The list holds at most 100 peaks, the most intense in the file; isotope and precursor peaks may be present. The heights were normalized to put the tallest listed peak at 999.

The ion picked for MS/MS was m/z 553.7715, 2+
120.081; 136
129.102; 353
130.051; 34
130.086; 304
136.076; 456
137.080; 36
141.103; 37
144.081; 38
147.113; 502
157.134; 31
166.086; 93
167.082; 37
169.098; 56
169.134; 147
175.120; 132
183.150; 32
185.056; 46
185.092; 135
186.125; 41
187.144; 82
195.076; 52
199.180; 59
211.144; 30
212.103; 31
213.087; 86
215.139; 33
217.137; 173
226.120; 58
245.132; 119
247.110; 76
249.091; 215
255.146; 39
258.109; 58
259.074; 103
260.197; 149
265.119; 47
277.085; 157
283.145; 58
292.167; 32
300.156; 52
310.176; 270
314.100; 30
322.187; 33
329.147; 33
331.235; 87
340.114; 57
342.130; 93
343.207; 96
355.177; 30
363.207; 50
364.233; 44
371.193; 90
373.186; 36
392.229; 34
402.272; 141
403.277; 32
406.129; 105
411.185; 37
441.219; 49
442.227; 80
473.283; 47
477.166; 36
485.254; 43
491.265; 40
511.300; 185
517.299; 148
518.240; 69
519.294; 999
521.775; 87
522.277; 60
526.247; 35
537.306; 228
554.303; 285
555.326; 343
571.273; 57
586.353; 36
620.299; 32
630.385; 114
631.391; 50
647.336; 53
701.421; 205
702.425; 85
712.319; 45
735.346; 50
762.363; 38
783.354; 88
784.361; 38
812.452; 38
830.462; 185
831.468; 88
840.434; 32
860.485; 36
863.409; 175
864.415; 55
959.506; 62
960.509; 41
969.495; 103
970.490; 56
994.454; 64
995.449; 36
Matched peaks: y1 147.11, y2 260.20, y3 331.24, y4 402.27, y5 517.30, y6 630.39, y7 701.42, y8 830.46, y9 959.51, b2 277.09, b3 406.13, b4 477.17, y1-18 129.10, y1-17 130.09, y8-18 812.45, b2-64 213.09, b2-18 259.07, b3-64 342.13, b7-64 712.32, b8-64 783.35, a2 249.09, precursor-64^2 521.78, int(DAA) 258.11, int(ALD) 300.16, int(ALDA) 371.19, y4 isotope 403.28, precursor-64^2 isotope 522.28, y6 isotope 631.39, y7 isotope 702.43, b8-64 isotope 784.36, y8 isotope 831.47, y9 isotope 960.51
Match: M[+15.9949]EEALDAAIK [99%]
PTMs: oxidation on M1; Molecular formula: C46H79N11O18S; Error: -3.7 ppm; Share of listed intensity explained: 38%; Precursor neutral mass: 1105.528 Da; Residues whose order the peaks leave open: none

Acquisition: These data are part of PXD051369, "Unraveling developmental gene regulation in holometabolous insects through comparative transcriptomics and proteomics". The material is from Bombyx mori. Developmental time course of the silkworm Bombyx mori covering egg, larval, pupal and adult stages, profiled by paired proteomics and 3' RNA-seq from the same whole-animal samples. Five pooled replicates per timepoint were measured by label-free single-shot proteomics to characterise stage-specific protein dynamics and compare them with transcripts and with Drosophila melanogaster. Sample details: material: whole animal; time: egg, freshly laid (white); stage: egg. The proteins were cleaved with trypsin. Fragment spectra were generated by HCD and measured on Orbitrap Exploris 480.